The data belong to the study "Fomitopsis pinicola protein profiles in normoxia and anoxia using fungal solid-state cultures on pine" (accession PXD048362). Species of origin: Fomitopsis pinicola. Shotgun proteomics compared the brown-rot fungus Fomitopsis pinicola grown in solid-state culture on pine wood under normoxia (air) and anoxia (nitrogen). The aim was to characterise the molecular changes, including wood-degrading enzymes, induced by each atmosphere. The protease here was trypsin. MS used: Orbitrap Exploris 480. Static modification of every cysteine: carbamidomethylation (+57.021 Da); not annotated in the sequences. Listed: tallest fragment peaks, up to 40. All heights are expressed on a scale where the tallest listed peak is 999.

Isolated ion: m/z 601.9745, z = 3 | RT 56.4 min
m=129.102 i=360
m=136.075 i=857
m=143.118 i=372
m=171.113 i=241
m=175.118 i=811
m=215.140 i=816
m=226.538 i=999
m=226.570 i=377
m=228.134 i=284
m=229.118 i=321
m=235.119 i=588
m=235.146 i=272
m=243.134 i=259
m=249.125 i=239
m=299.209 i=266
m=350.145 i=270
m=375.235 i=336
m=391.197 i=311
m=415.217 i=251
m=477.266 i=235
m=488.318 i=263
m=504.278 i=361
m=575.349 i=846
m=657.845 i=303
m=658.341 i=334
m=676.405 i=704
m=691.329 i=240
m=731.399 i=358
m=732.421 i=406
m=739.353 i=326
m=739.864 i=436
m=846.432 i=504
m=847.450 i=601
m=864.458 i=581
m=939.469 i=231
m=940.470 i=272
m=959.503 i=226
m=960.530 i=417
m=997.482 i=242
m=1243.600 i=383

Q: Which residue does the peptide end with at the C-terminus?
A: Arginine (R)

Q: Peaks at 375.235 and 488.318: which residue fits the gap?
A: Observed 113.083, residue mass 113.084, matched to leucine or isoleucine (L/I).

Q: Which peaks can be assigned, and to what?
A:
136.075 → Y immonium
143.118 → a2
171.113 → b2
175.118 → y1
228.134 → b3
235.119 → int. PH
350.145 → int. PHD
375.235 → y3
488.318 → y4
575.349 → y5
676.405 → y6
739.353 → y13^2
864.458 → y8
997.482 → b10
1243.600 → y11

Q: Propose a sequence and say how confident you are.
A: LGGVPHDTYGMTSLSIR
ID confidence: 99%